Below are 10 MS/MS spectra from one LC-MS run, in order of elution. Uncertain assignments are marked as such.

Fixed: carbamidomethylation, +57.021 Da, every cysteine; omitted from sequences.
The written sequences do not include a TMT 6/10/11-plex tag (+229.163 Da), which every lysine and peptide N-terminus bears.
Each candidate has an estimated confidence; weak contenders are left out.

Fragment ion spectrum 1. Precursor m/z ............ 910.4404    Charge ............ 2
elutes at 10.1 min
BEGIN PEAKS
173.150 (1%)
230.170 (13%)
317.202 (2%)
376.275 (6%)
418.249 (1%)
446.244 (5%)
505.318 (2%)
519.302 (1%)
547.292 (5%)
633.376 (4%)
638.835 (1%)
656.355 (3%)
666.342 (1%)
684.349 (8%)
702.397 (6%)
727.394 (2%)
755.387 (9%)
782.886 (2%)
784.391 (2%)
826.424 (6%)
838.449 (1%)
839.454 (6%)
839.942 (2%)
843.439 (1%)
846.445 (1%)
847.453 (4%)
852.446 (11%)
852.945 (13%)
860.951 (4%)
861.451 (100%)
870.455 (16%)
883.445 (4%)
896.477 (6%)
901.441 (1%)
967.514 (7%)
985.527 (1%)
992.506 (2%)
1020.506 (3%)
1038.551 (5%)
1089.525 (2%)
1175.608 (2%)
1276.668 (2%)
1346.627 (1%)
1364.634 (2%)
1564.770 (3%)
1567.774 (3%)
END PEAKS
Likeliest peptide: SETHAAGHS(ph)QEK
How sure: 99%
Molecular formula: C67[13C]8H121N20[15N]2O28P
Mass error: -0.3 ppm
Organism: Homo sapiens
Order not fixed by the main ion series: none
Labelled peaks:
y(1)	376.275
y(2)	505.318
y(3)	633.376
b(1)	317.202
b(2)	446.244
b(3)	547.292
b(4)	684.349
b(5)	755.387
b(6)	826.424
b(7)	883.445
b(8)	1020.506
y(4)-H3PO4	702.397
y(5)-H3PO4	839.454
y(6)-H3PO4	896.477
y(7)-H3PO4	967.514
y(8)-H3PO4	1038.551
y(9)-H3PO4	1175.608
y(10)-H3PO4	1276.668
y(10)-H3PO4++	638.835
b(4)-H2O	666.342
b(9)-H3PO4	1089.525
b(11)-H3PO4	1346.627
a(2)	418.249
a(3)	519.302
a(4)	656.355
a(5)	727.394
a(8)	992.506
precursor-H3PO4++	861.451
precursor-H2O++	901.441
tag ion	230.170

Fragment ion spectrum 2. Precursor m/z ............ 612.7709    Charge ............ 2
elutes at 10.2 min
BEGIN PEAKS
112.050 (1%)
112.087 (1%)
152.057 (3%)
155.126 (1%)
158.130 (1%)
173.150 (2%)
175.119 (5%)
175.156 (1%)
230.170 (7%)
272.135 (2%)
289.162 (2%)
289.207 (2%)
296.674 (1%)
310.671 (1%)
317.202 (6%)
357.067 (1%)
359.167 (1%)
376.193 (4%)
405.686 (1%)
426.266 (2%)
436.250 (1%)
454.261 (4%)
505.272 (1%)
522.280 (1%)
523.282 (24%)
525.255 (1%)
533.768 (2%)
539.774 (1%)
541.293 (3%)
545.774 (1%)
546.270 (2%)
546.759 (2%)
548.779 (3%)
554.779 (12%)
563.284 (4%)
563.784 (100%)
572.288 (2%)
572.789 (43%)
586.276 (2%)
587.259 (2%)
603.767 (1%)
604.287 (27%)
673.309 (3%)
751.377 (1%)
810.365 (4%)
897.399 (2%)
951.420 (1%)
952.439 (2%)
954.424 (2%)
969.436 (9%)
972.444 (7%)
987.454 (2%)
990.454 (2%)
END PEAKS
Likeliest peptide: SHS(ph)PMSNR
How sure: 99%
Molecular formula: C43[13C]4H79N15[15N]O18PS
Mass error: -4.0 ppm
Organism: Homo sapiens
Order not fixed by the main ion series: P4-M5
Labelled peaks:
y(1)	175.119
y(2)	289.162
y(3)	376.193
y(5)	604.287
b(1)	317.202
b(2)	454.261
y(2)-NH3	272.135
y(3)-NH3	359.167
y(5)-H2O	586.276
y(5)-NH3	587.259
y(6)-H3PO4	673.309
y(7)-H3PO4	810.365
y(7)-H3PO4++	405.686
b(2)-H2O	436.250
b(3)-H3PO4	523.282
b(4)-H3PO4++	310.671
b(5)-H3PO4	751.377
a(1)	289.207
a(2)	426.266
precursor-H3PO4++	563.784
precursor-H2O++	603.767
immonium R-NH3	112.087
tag ion	230.170

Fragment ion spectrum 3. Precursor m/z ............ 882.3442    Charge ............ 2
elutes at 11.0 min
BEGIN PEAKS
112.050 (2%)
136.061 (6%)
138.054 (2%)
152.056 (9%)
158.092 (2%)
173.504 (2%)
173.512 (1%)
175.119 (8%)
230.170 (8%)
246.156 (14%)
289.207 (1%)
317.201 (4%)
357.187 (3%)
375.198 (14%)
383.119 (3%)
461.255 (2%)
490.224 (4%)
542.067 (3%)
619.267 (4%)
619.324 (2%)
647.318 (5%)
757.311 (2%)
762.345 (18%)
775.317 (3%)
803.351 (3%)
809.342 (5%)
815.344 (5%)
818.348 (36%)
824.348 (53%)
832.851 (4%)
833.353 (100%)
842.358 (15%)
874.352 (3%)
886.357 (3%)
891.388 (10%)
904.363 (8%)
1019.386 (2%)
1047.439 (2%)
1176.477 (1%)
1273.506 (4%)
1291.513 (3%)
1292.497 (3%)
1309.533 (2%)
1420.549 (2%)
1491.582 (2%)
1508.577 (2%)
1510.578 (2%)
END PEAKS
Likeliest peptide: SGSGEDESS(ph)EDEAR
How sure: 50%
Next best: SGSGEDES(ph)SEDEAR (confidence 45%)
Localization is not certain.
Organism: Homo sapiens
Labelled peaks (top candidate):
y(1)	175.119
y(2)	246.156
y(3)	375.198
y(4)	490.224
y(5)	619.267
b(1)	317.201
b(3)	461.255
b(5)	647.318
b(6)	762.345
b(7)	891.388
y(1)-NH3	158.092
y(3)-H2O	357.187
y(7)-H3PO4	775.317
y(8)-H3PO4	904.363
y(9)-H3PO4	1019.386
b(9)-H3PO4	1047.439
b(10)-H3PO4	1176.477
b(11)-H3PO4	1291.513
b(12)-H3PO4	1420.549
b(13)-H3PO4	1491.582
a(1)	289.207
a(5)	619.324
precursor-H3PO4++	833.353
tag ion	230.170

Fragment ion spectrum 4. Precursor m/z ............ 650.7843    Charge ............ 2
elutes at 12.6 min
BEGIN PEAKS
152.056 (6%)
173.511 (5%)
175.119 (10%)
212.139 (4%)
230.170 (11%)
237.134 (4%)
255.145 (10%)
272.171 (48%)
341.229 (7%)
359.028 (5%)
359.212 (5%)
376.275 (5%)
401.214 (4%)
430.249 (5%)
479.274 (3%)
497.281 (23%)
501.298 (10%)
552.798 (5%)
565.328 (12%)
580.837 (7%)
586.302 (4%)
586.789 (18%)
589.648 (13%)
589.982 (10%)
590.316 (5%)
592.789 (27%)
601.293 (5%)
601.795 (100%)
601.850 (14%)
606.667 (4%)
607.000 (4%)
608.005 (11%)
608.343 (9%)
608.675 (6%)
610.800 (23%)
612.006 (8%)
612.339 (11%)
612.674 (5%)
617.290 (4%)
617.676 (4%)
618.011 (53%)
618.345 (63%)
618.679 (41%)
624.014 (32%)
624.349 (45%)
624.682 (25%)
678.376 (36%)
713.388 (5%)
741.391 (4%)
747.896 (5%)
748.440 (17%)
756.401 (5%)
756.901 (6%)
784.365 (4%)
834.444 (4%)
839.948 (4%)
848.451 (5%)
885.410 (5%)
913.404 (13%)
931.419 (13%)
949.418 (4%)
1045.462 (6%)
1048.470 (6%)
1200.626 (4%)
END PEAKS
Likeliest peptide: EAS(ph)SSEEPR
How sure: 65%
Next best: EASS(ph)SEEPR (confidence 30%)
Localization is not certain.
Organism: Homo sapiens
Labelled peaks (top candidate):
y(1)	175.119
y(2)	272.171
y(3)	401.214
y(5)	617.290
b(1)	359.212
b(2)	430.249
y(2)-NH3	255.145
b(4)-H3PO4	586.302
b(7)-H3PO4	931.419
precursor-H3PO4++	601.795
tag ion	230.170

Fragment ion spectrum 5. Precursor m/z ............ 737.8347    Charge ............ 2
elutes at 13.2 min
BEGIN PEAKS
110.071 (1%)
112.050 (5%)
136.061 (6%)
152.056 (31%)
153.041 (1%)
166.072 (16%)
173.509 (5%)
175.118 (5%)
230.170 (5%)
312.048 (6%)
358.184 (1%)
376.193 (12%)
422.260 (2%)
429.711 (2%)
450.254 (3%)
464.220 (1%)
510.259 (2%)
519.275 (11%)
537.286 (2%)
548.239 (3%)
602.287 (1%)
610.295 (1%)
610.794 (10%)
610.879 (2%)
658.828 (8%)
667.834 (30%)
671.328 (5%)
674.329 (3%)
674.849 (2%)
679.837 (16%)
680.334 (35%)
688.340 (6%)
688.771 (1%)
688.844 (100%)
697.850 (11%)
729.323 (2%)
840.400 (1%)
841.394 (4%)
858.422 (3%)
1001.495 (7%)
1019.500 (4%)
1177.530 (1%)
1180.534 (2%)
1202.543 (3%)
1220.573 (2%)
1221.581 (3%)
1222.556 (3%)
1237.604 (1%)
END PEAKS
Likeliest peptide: GYS(ph)PGRGDSNR
How sure: 99%
Molecular formula: C54[13C]4H93N19[15N]O23P
Mass error: -1.1 ppm
Organism: Homo sapiens
Order not fixed by the main ion series: G1-Y2, P4-R6, G7-D8, S9-N10
Labelled peaks:
y(1)	175.118
y(3)	376.193
y(5)	548.239
y(8)	858.422
y(8)++	429.711
b(2)	450.254
b(6)++	464.220
y(3)-H2O	358.184
y(8)-H2O	840.400
y(8)-NH3	841.394
b(3)-H3PO4	519.275
b(8)-H3PO4	1001.495
a(2)	422.260
precursor-H3PO4++	688.844
precursor-NH3++	729.323
tag ion	230.170

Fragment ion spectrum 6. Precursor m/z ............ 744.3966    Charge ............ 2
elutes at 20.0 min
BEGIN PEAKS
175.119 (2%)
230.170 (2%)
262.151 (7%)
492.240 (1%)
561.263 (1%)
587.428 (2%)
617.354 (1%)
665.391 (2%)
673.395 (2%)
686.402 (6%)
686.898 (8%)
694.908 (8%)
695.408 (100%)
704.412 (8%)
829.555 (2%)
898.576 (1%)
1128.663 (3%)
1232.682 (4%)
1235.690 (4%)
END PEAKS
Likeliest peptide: KLES(ph)TESR
How sure: 98%
Molecular formula: C54[13C]8H109N14[15N]2O23P
Mass error: -0.8 ppm
Organism: Homo sapiens
Order not fixed by the main ion series: L2-E3, T5-E6
Labelled peaks:
y(1)	175.119
y(2)	262.151
y(4)	492.240
b(1)	587.428
b(3)	829.555
y(5)-H3PO4	561.263
b(4)-H3PO4	898.576
b(6)-H3PO4	1128.663
precursor-H3PO4++	695.408
tag ion	230.170

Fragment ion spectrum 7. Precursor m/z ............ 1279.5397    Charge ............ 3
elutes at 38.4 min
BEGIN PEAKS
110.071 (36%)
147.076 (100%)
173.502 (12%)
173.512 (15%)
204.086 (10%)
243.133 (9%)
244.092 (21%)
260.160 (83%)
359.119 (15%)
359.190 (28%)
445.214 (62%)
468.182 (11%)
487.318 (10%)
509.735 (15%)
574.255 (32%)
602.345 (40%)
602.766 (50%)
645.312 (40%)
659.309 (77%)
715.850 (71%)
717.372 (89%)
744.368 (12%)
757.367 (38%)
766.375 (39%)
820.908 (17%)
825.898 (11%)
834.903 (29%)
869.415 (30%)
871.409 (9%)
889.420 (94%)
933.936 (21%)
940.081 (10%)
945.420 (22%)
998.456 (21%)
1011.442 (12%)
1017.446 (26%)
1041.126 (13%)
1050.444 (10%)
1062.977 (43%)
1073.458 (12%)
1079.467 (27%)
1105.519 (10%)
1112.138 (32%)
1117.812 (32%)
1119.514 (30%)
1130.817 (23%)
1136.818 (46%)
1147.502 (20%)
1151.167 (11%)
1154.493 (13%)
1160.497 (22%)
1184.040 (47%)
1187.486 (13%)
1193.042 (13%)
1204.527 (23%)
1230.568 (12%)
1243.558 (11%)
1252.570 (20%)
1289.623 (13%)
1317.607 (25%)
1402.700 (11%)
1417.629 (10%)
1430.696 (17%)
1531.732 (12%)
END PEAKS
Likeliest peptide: TRDDGDEEGLLTHS(ph)EEELEHSQDTDADDGALQ
How sure: 99%
Molecular formula: C148[13C]4H236N42[15N]O71P
Mass error: -1.2 ppm
Organism: Homo sapiens
Order not fixed by the main ion series: T1-R2, G5-D6, S14-A30
Labelled peaks:
y(1)	147.076
y(2)	260.160
b(2)	487.318
b(3)	602.345
b(4)	717.372
b(4)++	359.190
b(6)	889.420
b(6)++	445.214
b(7)++	509.735
b(8)	1147.502
b(8)++	574.255
b(9)	1204.527
b(9)++	602.766
b(10)	1317.607
b(10)++	659.309
b(11)	1430.696
b(11)++	715.850
b(12)	1531.732
b(12)++	766.375
b(13)++	834.903
y(2)-NH3	243.133
b(5)-NH3	757.367
b(6)-H2O	871.409
b(13)-H2O++	825.898
b(14)-H3PO4++	869.415
b(15)-H3PO4++	933.936
b(16)-H3PO4++	998.456
b(17)-H3PO4++	1062.977
b(18)-H3PO4++	1119.514
b(19)-H3PO4++	1184.040
b(20)-H3PO4++	1252.570
b(23)-H3PO4++	1417.629
a(10)	1289.623
a(11)	1402.700
internal QD	244.092
internal ADDG	359.119
internal HSQD	468.182
immonium H	110.071

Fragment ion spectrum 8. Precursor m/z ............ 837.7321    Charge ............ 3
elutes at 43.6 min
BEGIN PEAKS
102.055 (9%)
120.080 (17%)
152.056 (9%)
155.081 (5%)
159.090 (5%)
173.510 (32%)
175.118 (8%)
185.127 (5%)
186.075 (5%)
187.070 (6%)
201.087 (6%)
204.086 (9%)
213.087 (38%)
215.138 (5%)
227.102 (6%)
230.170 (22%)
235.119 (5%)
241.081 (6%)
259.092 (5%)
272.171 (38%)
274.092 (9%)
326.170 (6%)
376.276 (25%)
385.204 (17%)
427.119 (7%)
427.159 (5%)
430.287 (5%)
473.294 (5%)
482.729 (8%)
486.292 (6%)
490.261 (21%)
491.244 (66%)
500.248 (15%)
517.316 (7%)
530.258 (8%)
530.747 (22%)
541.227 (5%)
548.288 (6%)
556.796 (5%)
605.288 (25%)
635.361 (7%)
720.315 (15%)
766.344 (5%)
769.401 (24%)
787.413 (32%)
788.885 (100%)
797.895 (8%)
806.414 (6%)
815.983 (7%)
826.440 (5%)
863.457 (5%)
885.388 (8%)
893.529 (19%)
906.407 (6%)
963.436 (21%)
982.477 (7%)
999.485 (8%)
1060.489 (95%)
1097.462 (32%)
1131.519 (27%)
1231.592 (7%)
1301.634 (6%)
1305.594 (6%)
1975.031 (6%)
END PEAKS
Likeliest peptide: SISS(ph)SNPDLAVAPGSVDDEVSR
How sure: 55%
Next best: SISSS(ph)NPDLAVAPGSVDDEVSR (confidence 40%)
Localization is not certain.
Organism: Homo sapiens
Labelled peaks (top candidate):
y(1)	175.118
y(4)	490.261
y(5)	605.288
y(6)	720.315
y(8)	906.407
y(9)	963.436
y(10)	1060.489
y(10)++	530.747
y(11)	1131.519
y(13)	1301.634
b(2)	430.287
b(3)	517.316
b(6)	885.388
b(8)	1097.462
b(6)-H3PO4	787.413
b(8)-H3PO4	999.485
internal PDL	326.170
immonium E	102.055
tag ion	230.170

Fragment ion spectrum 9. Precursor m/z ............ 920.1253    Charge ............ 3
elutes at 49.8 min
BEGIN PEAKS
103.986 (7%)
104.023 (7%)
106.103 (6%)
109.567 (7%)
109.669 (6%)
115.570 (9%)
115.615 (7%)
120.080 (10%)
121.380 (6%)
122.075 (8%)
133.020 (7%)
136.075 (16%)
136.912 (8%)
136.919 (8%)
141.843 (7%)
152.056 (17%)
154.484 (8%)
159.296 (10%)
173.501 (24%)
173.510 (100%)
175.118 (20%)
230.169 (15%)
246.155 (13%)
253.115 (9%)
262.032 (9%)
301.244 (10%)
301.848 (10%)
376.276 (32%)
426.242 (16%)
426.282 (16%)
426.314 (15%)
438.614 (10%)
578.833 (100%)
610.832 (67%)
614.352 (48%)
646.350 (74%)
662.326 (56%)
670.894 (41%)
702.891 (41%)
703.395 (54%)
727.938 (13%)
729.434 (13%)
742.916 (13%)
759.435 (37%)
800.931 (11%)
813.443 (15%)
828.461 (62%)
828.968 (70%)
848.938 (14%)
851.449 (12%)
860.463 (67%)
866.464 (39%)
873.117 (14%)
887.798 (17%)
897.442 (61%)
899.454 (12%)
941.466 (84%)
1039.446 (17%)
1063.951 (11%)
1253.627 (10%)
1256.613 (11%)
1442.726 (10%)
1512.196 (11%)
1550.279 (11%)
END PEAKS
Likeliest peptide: IKM(ox)EEDALLSDPVETS(ph)AEAR
How sure: 50%
Next best: IKM(ox)EEDALLSDPVET(ph)SAEAR (confidence 35%)
Localization is not certain.
Organism: Homo sapiens
Labelled peaks (top candidate):
y(1)	175.118
y(2)	246.155
y(9)	1039.446
b(6)++	610.832
b(7)++	646.350
b(8)++	702.891
b(9)++	759.435
b(11)++	860.463
y(9)-H3PO4	941.466
y(12)-H3PO4	1256.613
tag ion	230.169
b(8)++ M+1	703.395

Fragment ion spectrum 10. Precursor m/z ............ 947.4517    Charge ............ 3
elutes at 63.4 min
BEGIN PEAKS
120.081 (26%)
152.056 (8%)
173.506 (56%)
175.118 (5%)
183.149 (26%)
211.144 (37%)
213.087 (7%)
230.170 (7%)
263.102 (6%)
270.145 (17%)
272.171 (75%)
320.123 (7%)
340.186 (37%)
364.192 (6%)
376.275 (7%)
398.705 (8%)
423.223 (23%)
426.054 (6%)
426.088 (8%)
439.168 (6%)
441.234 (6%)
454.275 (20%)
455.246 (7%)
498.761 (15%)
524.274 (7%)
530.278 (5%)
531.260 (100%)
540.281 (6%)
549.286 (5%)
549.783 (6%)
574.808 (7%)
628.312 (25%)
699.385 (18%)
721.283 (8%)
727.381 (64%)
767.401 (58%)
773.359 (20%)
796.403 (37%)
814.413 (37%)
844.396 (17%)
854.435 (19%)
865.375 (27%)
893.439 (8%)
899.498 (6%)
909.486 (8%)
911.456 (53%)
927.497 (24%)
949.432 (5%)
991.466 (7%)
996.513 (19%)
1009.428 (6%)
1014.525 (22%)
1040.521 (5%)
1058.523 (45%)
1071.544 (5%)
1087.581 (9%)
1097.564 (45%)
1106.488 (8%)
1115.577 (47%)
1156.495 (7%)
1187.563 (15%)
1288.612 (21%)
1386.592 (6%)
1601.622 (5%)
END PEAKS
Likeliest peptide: EGDPVSLSTPLETEFGSPSELS(ph)PR
How sure: 99%
Molecular formula: C117[13C]4H192N28[15N]O47P
Mass error: -1.2 ppm
Organism: Homo sapiens
Order not fixed by the main ion series: E1-D3, P10-E12, T13-E14, G16-S17, P18-L21
Labelled peaks:
y(1)	175.118
y(2)	272.171
y(3)	439.168
y(7)	865.375
y(9)	1009.428
y(10)	1156.495
y(12)	1386.592
b(3)	531.260
b(4)	628.312
b(5)	727.381
b(6)	814.413
b(7)	927.497
b(8)	1014.525
b(9)	1115.577
y(4)-H3PO4	454.275
y(7)-H3PO4	767.401
y(8)-H3PO4	854.435
y(9)-H3PO4	911.456
y(10)-H3PO4	1058.523
y(11)-H3PO4	1187.563
y(12)-H3PO4	1288.612
b(6)-H2O	796.403
b(7)-H2O	909.486
b(8)-H2O	996.513
b(9)-H2O	1097.564
a(5)	699.385
a(7)	899.498
a(9)	1087.581
internal PL-CO	183.149
internal PL	211.144
internal DP	213.087
internal PLE	340.186
internal TPLE	441.234
immonium F	120.081
tag ion	230.170

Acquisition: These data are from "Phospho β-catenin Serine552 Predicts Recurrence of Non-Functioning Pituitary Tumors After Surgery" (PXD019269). The biological source of the sample is Homo sapiens. Phosphoproteomic comparison of non-functioning pituitary neuroendocrine tumours grouped as non-invasive/non-recurrent, invasive and recurrent, aiming to find phosphorylation markers of recurrence after surgery. Tumour lysates were pooled per subgroup, TMT 4-plex labelled, combined, fractionated into 12 fractions and each fraction run in duplicate. Sample conditions: material: pituitary tumour tissue; clinical group: non-functioning pituitary tumour; extract: TiO2 phosphopeptide enrichment; tmt channels: non-invasive/non-recurrent (126), invasive (127, 129), recurrent (130); fraction: bRPLC fraction 5. Digestion was done with trypsin. For these measurements the instrument was LTQ Orbitrap and fragmentation was done by HCD.